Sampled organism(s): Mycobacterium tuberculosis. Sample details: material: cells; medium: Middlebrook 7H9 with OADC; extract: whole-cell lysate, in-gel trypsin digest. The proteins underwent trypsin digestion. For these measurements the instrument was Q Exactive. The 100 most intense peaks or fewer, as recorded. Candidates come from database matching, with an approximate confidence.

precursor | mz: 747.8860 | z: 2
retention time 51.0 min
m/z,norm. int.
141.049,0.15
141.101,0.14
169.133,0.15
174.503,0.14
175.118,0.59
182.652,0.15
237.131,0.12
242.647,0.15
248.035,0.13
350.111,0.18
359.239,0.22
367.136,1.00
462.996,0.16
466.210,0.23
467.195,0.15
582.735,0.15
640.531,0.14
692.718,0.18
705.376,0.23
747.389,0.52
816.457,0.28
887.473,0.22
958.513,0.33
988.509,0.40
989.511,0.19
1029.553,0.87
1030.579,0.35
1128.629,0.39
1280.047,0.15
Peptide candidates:
* DNHVAAAGSVVDALR | 0.90
Modified residues: none; Formula: C62H103N21O22; Explained intensity: 54%; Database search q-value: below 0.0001; Neutral mass: 1493.757 Da; Residues the ladder does not order: D1-H3, G8-D12, A13-L14
What each peak is:
175.118,y1
350.111,b3-17
359.239,y3
367.136,b3
466.210,b4
816.457,y8
887.473,y9
958.513,y10
1029.553,y11
1128.629,y12